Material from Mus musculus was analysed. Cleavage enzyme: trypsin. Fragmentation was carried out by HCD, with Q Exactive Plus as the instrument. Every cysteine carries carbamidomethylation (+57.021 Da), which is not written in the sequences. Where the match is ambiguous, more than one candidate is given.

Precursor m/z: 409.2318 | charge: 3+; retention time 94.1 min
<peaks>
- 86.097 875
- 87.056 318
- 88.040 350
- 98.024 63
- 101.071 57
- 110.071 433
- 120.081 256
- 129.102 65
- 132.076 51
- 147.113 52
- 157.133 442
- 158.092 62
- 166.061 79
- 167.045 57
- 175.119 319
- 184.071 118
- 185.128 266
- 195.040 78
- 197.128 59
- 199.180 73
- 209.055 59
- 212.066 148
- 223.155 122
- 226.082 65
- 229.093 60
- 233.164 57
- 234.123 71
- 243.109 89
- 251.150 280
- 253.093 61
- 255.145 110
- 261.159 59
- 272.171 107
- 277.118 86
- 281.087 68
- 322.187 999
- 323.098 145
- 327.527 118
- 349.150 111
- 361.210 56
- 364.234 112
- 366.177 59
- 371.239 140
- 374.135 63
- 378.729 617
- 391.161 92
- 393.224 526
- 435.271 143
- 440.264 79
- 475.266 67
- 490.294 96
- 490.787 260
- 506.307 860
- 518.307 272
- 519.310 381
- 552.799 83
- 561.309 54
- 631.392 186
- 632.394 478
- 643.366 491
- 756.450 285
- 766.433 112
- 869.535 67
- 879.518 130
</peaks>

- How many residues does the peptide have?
  A total of 10 residues.

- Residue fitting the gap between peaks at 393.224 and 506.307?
  Taking the difference yields 113.083, in agreement with leucine or isoleucine (L/I), residue mass 113.084.

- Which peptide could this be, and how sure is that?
  NNQLLHLAFR
Chance of being right: 0.99

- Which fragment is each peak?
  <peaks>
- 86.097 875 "immonium L/I"
- 87.056 318 "a1"
- 88.040 350 "none"
- 98.024 63 "none"
- 101.071 57 "immonium Q"
- 110.071 433 "immonium H"
- 120.081 256 "immonium F"
- 129.102 65 "none"
- 132.076 51 "none"
- 147.113 52 "none"
- 157.133 442 "int LA-CO"
- 158.092 62 "y1-NH3"
- 166.061 79 "none"
- 167.045 57 "none"
- 175.119 319 "y1"
- 184.071 118 "none"
- 185.128 266 "int LA"
- 195.040 78 "none"
- 197.128 59 "none"
- 199.180 73 "none"
- 209.055 59 "none"
- 212.066 148 "b2-NH3"
- 223.155 122 "int LH-CO"
- 226.082 65 "none"
- 229.093 60 "b2"
- 233.164 57 "none"
- 234.123 71 "none"
- 243.109 89 "int NQ"
- 251.150 280 "int LH"
- 253.093 61 "none"
- 255.145 110 "none"
- 261.159 59 "none"
- 272.171 107 "none"
- 277.118 86 "none"
- 281.087 68 "none"
- 322.187 999 "y2"
- 323.098 145 "none"
- 327.527 118 "none"
- 349.150 111 "none"
- 361.210 56 "none"
- 364.234 112 "int LLH"
- 366.177 59 "none"
- 371.239 140 "none"
- 374.135 63 "none"
- 378.729 617 "y6++"
- 391.161 92 "none"
- 393.224 526 "y3"
- 435.271 143 "y7++"
- 440.264 79 "none"
- 475.266 67 "none"
- 490.294 96 "none"
- 490.787 260 "y8-NH3++"
- 506.307 860 "y4"
- 518.307 272 "none"
- 519.310 381 "none"
- 552.799 83 "none"
- 561.309 54 "none"
- 631.392 186 "none"
- 632.394 478 "none"
- 643.366 491 "y5"
- 756.450 285 "y6"
- 766.433 112 "none"
- 869.535 67 "y7"
- 879.518 130 "none"
</peaks>

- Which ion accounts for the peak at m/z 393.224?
  That's y3 at m/z 393.224, in other words the last 3 residues (AFR), charge 1+.

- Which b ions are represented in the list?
  b2.

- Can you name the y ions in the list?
  y1, y2, y3, y4, y5, y6 and y7.